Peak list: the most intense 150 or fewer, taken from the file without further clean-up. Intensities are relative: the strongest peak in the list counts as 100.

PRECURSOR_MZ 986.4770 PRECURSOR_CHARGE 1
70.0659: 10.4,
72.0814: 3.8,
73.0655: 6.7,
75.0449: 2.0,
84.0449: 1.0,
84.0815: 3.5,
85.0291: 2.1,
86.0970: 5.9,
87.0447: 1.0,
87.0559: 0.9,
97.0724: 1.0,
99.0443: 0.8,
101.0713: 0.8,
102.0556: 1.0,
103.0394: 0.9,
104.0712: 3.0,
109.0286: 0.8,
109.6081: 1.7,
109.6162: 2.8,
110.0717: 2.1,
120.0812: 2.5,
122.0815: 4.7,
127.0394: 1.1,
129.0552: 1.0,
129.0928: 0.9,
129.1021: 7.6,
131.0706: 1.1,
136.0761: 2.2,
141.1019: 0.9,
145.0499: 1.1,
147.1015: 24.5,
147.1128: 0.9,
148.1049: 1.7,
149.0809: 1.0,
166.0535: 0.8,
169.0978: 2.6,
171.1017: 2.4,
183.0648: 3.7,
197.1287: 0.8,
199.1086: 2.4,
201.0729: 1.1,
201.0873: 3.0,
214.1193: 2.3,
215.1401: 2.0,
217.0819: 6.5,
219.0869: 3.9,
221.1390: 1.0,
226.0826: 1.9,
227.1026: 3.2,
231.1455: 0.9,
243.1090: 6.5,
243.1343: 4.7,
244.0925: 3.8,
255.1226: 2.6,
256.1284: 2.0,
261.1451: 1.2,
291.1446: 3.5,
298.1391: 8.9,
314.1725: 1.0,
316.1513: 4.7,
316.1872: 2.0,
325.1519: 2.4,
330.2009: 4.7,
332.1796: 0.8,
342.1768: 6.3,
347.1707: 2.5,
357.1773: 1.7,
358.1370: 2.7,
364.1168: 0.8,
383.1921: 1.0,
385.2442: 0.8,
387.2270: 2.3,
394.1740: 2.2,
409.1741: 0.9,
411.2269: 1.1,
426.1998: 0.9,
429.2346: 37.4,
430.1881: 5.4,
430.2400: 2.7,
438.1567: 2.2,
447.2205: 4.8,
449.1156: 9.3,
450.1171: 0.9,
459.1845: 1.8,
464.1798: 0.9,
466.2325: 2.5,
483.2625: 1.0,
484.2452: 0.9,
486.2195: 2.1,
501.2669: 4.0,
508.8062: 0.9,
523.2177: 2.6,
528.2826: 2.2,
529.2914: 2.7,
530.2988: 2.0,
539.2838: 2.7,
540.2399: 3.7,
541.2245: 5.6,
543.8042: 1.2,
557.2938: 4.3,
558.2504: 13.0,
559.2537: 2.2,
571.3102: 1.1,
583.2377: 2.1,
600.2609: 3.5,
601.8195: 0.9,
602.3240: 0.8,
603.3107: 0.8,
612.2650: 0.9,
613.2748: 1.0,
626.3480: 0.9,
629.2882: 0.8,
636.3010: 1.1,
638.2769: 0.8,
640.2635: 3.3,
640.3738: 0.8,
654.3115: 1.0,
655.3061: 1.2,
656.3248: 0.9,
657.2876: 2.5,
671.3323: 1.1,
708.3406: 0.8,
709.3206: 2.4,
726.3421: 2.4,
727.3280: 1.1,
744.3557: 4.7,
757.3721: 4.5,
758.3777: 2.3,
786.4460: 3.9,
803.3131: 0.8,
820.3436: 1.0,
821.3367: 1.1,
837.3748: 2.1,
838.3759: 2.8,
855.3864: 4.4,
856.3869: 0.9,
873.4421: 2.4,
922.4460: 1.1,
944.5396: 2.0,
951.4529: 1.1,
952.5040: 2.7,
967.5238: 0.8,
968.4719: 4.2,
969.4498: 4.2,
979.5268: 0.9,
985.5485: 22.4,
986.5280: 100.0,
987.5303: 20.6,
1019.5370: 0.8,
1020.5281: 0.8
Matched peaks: 261.15 is y2, 332.18 is y3, 429.23 is y4, 557.29 is y5, 671.33 is y6, 217.08 is b2, 316.15 is b3, 430.19 is b4, 558.25 is b5, 655.31 is b6, 726.34 is b7, 855.39 is b8, 243.13 is y2-H2O, 314.17 is y3-H2O, 411.23 is y4-H2O, 539.28 is y5-H2O, 654.31 is y6-NH3, 540.24 is b5-H2O, 541.22 is b5-NH3, 638.28 is b6-NH3, 708.34 is b7-H2O, 709.32 is b7-NH3, 837.37 is b8-H2O, 968.47 is prec-H2O, 969.45 is prec-NH3, 298.14 is internal PAE, 342.18 is internal VNQ, 426.20 is internal QPAE, 70.07 is Imm-P, 72.08 is Imm-V, 84.04 is Imm-E-H2O, 86.10 is Imm-L/I, 87.06 is Imm-N, 101.07 is Imm-Q, 102.06 is Imm-E, 430.24 is y4 13C, 559.25 is b5 13C, 856.39 is b8 13C
Likeliest peptide: SEVNQPAEL (prob. 99%)
Molecular formula: C41H67N11O17 | Calculated mass: 985.4716 Da | Backbone bonds with an ion: 7 of 8 | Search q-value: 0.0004 | Source protein: Protein transport protein Sec23B (SEC23B, Q15437) | Observed mass: 985.470 Da

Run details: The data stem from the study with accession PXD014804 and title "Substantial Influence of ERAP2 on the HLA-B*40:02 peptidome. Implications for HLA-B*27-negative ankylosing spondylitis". Derived from Homo sapiens. Conditions of this sample: strain: HMy2.C1R transfected with HLA-B*40:02; material: B lymphoblastoid cells; extract: HLA class I-bound peptides (W6/32 immunoaffinity, acid elution). No digest: the peptides were measured without adding a protease. Which instrument and fragmentation? Q Exactive and HCD.